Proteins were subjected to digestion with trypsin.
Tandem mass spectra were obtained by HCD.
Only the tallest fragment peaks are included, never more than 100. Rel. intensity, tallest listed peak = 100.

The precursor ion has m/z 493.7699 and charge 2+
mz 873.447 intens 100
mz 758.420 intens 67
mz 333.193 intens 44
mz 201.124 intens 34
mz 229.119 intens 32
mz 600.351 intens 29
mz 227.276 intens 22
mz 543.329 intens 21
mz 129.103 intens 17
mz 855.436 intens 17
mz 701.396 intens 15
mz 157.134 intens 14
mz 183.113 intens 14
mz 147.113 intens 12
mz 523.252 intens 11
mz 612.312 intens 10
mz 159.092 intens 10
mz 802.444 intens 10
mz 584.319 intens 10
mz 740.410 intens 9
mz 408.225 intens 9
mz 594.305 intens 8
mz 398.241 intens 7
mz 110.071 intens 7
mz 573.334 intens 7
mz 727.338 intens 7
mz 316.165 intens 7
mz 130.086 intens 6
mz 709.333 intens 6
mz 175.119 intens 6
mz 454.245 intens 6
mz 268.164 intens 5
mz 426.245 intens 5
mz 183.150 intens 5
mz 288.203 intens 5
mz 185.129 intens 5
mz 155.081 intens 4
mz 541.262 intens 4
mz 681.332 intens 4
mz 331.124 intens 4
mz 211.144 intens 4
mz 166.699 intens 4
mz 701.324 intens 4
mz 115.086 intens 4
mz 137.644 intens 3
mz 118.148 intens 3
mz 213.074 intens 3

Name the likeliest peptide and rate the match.
IDGTGPLWK
ID confidence: 0.99

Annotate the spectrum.
ion	m/z
y1-H2O	129.103
y1-NH3	130.086
y1	147.113
int GP	155.081
immonium W	159.092
int PL-CO	183.150
a2	201.124
int PL	211.144
b2	229.119
int GPL	268.164
y2-NH3	316.165
int DGTG	331.124
y2	333.193
int GPLW	454.245
b6-H2O	523.252
b6	541.262
y4	543.329
y5	600.351
y6	701.396
y7-H2O	740.410
y7	758.420
y8-H2O	855.436
y8	873.447

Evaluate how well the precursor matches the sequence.
Using the theoretical m/z of 493.7689, one obtains an error of +2.0 ppm.